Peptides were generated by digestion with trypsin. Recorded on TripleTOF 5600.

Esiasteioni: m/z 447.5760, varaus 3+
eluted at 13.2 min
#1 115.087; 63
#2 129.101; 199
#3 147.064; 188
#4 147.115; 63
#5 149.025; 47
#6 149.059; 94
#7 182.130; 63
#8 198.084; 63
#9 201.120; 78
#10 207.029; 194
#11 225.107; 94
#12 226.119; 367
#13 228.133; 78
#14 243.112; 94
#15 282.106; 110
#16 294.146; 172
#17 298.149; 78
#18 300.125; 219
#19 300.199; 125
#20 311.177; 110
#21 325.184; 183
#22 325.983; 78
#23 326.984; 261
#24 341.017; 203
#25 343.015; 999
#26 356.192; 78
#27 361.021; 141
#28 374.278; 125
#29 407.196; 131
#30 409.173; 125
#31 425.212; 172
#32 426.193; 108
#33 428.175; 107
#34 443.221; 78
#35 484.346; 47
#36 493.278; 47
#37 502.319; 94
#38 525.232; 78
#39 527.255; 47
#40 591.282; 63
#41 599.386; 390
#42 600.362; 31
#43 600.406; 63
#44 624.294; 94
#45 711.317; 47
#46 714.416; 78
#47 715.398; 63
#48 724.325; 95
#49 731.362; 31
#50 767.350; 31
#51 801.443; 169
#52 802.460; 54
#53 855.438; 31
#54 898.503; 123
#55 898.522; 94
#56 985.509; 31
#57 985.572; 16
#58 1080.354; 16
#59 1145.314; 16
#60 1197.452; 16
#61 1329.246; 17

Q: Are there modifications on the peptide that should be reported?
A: None.

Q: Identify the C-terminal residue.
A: Lysine, symbol K.

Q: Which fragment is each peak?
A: y1-H2O at 129.101 | y1 at 147.115 | b2 at 243.112 | y5(2+) at 300.199 | b3 at 356.192 | y3 at 374.278 | b4-H2O at 425.212 | b4-NH3 at 426.193 | b4 at 443.221 | y9(2+) at 493.278 | int. PSDPQ at 525.232 | y5 at 599.386 | y6 at 714.416 | b7-H2O at 724.325 | y7 at 801.443 | y8 at 898.503

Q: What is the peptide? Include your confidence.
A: {"QNLSPSDPQVKK": 0.99}

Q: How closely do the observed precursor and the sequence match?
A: Computed m/z 447.5771, giving -2.5 ppm error.